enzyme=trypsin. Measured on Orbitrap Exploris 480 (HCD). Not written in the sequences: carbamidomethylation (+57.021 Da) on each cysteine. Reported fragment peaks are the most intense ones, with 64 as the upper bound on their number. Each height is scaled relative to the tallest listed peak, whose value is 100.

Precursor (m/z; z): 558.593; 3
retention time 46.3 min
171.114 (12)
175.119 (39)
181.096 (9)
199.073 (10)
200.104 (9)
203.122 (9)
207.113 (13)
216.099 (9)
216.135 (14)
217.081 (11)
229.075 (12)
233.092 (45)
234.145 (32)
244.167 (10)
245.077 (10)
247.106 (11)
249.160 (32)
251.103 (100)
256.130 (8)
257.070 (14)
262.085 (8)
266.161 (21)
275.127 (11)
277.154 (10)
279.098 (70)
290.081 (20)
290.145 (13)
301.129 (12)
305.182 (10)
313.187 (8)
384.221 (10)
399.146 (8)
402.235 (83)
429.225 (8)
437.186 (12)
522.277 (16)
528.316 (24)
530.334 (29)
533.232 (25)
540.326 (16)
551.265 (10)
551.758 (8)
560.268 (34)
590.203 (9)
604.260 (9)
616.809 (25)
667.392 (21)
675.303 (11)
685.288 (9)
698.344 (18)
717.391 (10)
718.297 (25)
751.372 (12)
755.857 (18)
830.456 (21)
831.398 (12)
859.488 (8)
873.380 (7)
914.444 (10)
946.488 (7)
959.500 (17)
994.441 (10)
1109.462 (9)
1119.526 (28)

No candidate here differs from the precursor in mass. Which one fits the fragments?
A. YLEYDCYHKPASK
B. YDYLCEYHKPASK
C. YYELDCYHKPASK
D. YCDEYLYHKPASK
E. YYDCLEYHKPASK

B. Matches (b and y ions) = 9 for A, 13 for B, 8 for C, 8 for D and 10 for E.

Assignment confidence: near certain, 99%
Assignments: 216.135 y2-H2O+ | 234.145 y2+ | 249.160 internal-YL-CO | 251.103 a2+ | 256.130 internal-PAS | 262.085 internal-CE-CO | 266.161 internal-HK | 277.154 internal-YL | 279.098 b2+ | 290.081 internal-CE | 301.129 internal-YH | 305.182 y3+ | 384.221 y4-H2O+ | 402.235 y4+ | 429.225 internal-YHK | 437.186 internal-YLC | 530.334 y5+ | 551.265 y9-H2O++ | 551.758 y9-NH3++ | 560.268 y9++ | 590.203 internal-CEYH | 616.809 y10++ | 667.392 y6+ | 698.344 y11++ | 755.857 y12++ | 830.456 y7+ | 959.500 y8+ | 1119.526 y9+